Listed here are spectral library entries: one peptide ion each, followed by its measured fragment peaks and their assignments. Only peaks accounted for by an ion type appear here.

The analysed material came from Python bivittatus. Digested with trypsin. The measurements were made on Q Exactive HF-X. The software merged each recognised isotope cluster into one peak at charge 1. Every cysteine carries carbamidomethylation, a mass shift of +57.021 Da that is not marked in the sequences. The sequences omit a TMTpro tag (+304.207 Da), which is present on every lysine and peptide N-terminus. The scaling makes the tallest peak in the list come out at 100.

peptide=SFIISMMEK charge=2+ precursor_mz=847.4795
1693.951[100] p
1302.717[6] y8
1243.640[15] b8
1155.645[9] y7
1114.595[13] b7
1042.561[24] y6
983.557[13] b6
965.546[14] b6-H2O
929.476[41] y5
852.515[23] b5
842.444[14] y4
834.505[8] b5-H2O
765.484[41] b4
711.404[22] y3
652.400[55] b3
624.404[15] a3
580.363[18] y2
539.315[35] b2
511.321[8] a2
451.320[45] y1
392.247[26] b1
305.215[24] whole tag
120.081[11] immonium F
How sure: 0.99

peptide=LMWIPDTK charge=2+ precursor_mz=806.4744
1611.940[22] p
1194.654[5] y7
1063.610[6] y6
1060.583[6] b6
877.532[12] y5
848.503[48] b4
820.507[8] a4
764.447[100] y4
746.437[4] y4-H2O
735.418[56] b3
707.423[16] a3
667.394[4] y3
552.368[32] y2
549.339[42] b2
521.344[3] a2
451.320[31] y1
418.298[39] b1
390.303[13] a1
305.214[24] whole tag
159.092[3] immonium W
How sure: 0.99

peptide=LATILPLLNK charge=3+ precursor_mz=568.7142
888.584[28] y5
816.552[74] b5
791.531[9] y4
788.553[4] a5
703.467[100] b4
685.457[23] b4-H2O
678.447[47] y3
675.472[13] a4
661.421[7] y3-NH3
590.383[81] b3
572.373[32] b3-H2O
565.363[78] y2
548.337[7] y2-NH3
489.335[17] b2
451.320[32] y1
444.796[13] y5 2+
418.298[20] b1
324.228[6] internal ILP
305.215[16] whole tag
211.144[42] internal LP
183.149[48] internal LP-CO
How sure: 0.99

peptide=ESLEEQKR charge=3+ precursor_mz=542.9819
1193.681[54] y7
892.459[23] b5
864.522[52] y4
763.416[51] b4
735.479[30] y3
634.373[39] b3
521.289[46] b2
434.257[32] b1
305.214[26] whole tag
175.119[100] y1
How sure: 0.99